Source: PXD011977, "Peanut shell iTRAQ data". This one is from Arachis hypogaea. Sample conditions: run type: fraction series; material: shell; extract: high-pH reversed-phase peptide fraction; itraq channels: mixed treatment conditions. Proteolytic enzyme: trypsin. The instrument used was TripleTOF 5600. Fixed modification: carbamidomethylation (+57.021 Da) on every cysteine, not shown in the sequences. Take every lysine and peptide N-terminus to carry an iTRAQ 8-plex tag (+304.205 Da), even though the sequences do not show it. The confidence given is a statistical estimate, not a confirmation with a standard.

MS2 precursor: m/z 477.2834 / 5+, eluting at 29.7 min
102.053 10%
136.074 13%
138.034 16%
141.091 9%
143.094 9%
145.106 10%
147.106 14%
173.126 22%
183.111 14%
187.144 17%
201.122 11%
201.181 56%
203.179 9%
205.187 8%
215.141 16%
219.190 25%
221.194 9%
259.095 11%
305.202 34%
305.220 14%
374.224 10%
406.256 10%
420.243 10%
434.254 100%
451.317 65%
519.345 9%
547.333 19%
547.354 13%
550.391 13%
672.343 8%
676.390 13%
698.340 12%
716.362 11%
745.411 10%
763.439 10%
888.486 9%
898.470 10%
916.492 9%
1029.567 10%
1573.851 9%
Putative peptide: ELESLTLDRETIQVK 90%
Modifications: only the fixed ones
Monoisotopic mass: 2381.3627 Da
Mass error: +7.5 ppm
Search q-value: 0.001
Observed mass: 2381.381 Da
Residues whose order the peaks leave open: S4-Q13
Interpreted peaks:
451.317 y1
550.391 y2
434.254 b1
547.333 b2
676.390 b3
745.411 b4-18
1573.851 b11-18
406.256 a1
519.345 a2